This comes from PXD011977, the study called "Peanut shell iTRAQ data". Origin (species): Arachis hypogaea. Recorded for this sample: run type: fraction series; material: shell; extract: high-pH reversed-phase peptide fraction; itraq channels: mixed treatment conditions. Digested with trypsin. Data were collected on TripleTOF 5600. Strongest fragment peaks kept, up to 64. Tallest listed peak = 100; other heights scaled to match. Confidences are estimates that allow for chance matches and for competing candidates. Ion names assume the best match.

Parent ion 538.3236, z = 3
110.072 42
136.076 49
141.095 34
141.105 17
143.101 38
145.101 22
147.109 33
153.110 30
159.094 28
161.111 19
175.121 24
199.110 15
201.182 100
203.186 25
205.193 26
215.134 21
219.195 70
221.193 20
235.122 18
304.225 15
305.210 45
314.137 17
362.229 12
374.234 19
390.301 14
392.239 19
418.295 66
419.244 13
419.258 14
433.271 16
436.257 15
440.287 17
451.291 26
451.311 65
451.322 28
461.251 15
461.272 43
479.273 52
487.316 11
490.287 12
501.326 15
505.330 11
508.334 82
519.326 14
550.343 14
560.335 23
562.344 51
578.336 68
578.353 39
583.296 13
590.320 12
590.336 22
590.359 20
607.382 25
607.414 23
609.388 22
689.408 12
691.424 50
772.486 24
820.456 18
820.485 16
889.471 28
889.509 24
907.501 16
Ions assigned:
305.21	intact tag
392.24	b1+
451.32	y1+
461.27	b2-H2O+
479.27	b2+
508.33	y2+
550.34	a3+
560.34	b3-H2O+
578.35	b3+
607.41	y3+
691.42	b4+
820.49	b5+
889.51	b6-H2O+
907.50	b6+
Interpretation: (itraq8)-SSVLESVVGK(itraq8) 99%
Modifications: an iTRAQ 8-plex tag on the N-terminus and an iTRAQ 8-plex tag on K10; Theoretical neutral mass: 1611.9657 Da; Explained intensity: 26%; Bonds covered: 9 of 9; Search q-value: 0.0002; Precursor neutral mass: 1611.949 Da; Order not fixed by the main ion series: none